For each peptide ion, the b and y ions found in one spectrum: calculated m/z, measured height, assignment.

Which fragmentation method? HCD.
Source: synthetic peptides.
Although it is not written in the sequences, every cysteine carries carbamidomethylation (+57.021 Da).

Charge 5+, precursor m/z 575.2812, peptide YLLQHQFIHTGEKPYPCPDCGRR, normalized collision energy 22
274.640 999 [y4(2+)]
277.155 871 [b2]
339.817 200 [y8(3+)]
390.239 165 [b3]
426.522 160 [y10(3+)]
509.221 779 [y8(2+)]
522.287 139 [b8(2+)]
531.242 158 [y13(3+)]
548.272 284 [y4]
564.924 435 [y14(3+)]
590.817 195 [b9(2+)]
610.611 612 [y15(3+)]
619.321 414 [b15(3+)]
639.279 324 [y10(2+)]
648.305 314 [y16(3+)]
697.328 133 [y17(3+)]
734.373 167 [b12(2+)]
775.709 515 [b19(3+)]
798.420 170 [b13(2+)]

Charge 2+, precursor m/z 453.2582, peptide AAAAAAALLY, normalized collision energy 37
143.081 300 [b2]
182.081 837 [y1]
214.119 556 [b3]
285.156 565 [b4]
295.165 144 [y2]
356.193 679 [b5]
427.230 999 [b6]
498.267 313 [b7]
611.351 34 [b8]

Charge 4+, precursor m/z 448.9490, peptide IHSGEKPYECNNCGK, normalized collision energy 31
147.113 203 [y1]
182.586 27 [y3(2+)]
204.134 355 [y2]
239.608 17 [y4(2+)]
251.150 999 [b2]
262.627 18 [b5(2+)]
326.674 14 [b6(2+)]
338.182 141 [b3]
347.838 18 [b9(3+)]
364.165 668 [y3]
375.201 35 [b7(2+)]
395.204 48 [b4]
456.732 356 [b8(2+)]
478.208 236 [y4]
521.254 274 [b9(2+)]
524.246 195 [b5]
592.251 132 [y5]
601.269 58 [b10(2+)]
652.341 81 [b6]
658.290 39 [b11(2+)]
752.281 27 [y6]

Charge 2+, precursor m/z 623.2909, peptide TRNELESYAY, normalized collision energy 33
182.081 999 [y1]
253.118 464 [y2]
258.156 29 [b2]
307.666 14 [b5(2+)]
372.188 52 [b6(2+)]
415.704 75 [b7(2+)]
497.235 7 [b8(2+)]
501.242 205 [b4]
503.214 6 [y4]
532.754 6 [b9(2+)]
614.326 207 [b5]
743.368 440 [b6]
830.400 755 [b7]
993.464 554 [b8]
1064.501 318 [b9]

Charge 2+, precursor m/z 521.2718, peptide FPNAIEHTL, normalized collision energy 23
132.102 23 [y1]
233.150 134 [y2]
245.128 144 [b2]
359.171 45 [b3]
370.208 51 [y3]
399.211 40 [y7(2+)]
405.201 107 [b7(2+)]
430.208 74 [b4]
447.738 999 [y8(2+)]
455.725 319 [b8(2+)]
499.251 99 [y4]
543.293 38 [b5]
612.335 113 [y5]
672.335 38 [b6]
683.372 92 [y6]
797.415 279 [y7]
809.394 125 [b7]
894.468 97 [y8]
910.442 13 [b8]

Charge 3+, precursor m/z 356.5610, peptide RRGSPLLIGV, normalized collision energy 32
118.086 380 [y1]
175.108 387 [y2]
229.135 62 [b4(2+)]
277.662 82 [b5(2+)]
334.204 999 [b6(2+)]
390.746 883 [b7(2+)]
447.288 67 [b8(2+)]
475.798 64 [b9(2+)]
554.316 52 [b5]
667.400 418 [b6]
780.484 242 [b7]

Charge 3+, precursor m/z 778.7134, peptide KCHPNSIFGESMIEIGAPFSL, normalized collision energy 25
110.071 24 [immonium H]
132.102 190 [y1]
219.134 341 [y2]
366.202 28 [y3]
426.192 39 [b3]
463.255 461 [y4]
585.772 58 [b10(2+)]
591.314 35 [y6]
629.288 44 [b11(2+)]
694.808 79 [b12(2+)]
704.398 58 [y7]
751.350 101 [b13(2+)]
815.871 330 [b14(2+)]
837.404 41 [b7]
872.413 173 [b15(2+)]
900.924 204 [b16(2+)]
936.443 999 [b17(2+)]
984.969 74 [b18(2+)]
1041.493 65 [b9]
1058.503 270 [b19(2+)]
1102.019 93 [b20(2+)]

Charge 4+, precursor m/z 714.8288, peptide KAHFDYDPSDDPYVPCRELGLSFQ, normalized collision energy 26
147.076 999 [y1]
294.145 197 [y2]
381.177 111 [y3]
439.196 84 [b7(2+)]
463.530 37 [b12(3+)]
551.282 30 [y5]
603.800 227 [y10(2+)]
646.265 246 [b11(2+)]
694.791 413 [b12(2+)]
776.323 539 [b13(2+)]
783.393 43 [y13(2+)]
825.857 332 [b14(2+)]
877.384 188 [b7]
1182.024 95 [b20(2+)]
1206.594 181 [y10]
1291.523 78 [b11]

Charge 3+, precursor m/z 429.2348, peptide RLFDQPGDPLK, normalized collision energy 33
147.113 659 [y1]
179.128 7 [y3(2+)]
260.197 431 [y2]
270.192 348 [b2]
313.679 140 [y6(2+)]
357.250 737 [y3]
417.261 320 [b3]
472.277 59 [y4]
529.298 215 [y5]
532.288 999 [b4]
626.351 572 [y6]
660.346 195 [b5]

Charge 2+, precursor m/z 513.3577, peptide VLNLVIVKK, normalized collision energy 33
147.113 176 [y1]
213.160 390 [b2]
275.208 186 [y2]
327.203 490 [b3]
374.276 178 [y3]
407.281 94 [y7(2+)]
440.287 284 [b4]
463.823 153 [y8(2+)]
487.360 245 [y4]
539.355 126 [b5]
586.429 367 [y5]
652.439 19 [b6]
699.513 251 [y6]
813.556 999 [y7]
926.640 198 [y8]

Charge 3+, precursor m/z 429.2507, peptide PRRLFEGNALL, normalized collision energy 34
132.102 241 [y1]
205.635 4 [b3(2+)]
245.186 17 [y2]
254.161 9 [b2]
262.177 3 [b4(2+)]
335.711 9 [b5(2+)]
400.232 59 [b6(2+)]
410.262 6 [b3]
428.743 58 [b7(2+)]
485.764 999 [b8(2+)]
521.283 383 [b9(2+)]
523.346 1 [b4]
577.825 45 [b10(2+)]
970.522 20 [b8]
1041.559 14 [b9]

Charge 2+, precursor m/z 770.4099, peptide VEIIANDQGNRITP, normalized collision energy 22
116.071 229 [y1]
217.118 441 [y2]
229.118 283 [b2]
330.202 19 [y3]
342.202 390 [b3]
455.286 168 [b4]
486.303 33 [y4]
526.324 104 [b5]
543.270 6 [y10(2+)]
599.812 63 [y11(2+)]
605.812 297 [b11(2+)]
640.366 34 [b6]
656.354 203 [y12(2+)]
657.368 72 [y6]
662.354 217 [b12(2+)]
712.878 999 [b13(2+)]
720.876 4 [y13(2+)]
755.393 31 [b7]
785.426 46 [y7]
883.452 23 [b8]
900.453 50 [y8]
940.473 6 [b9]
1014.496 111 [y9]
1054.516 10 [b10]
1085.533 155 [y10]
1198.617 66 [y11]
1210.617 33 [b11]
1311.702 23 [y12]
1323.702 146 [b12]
1424.749 85 [b13]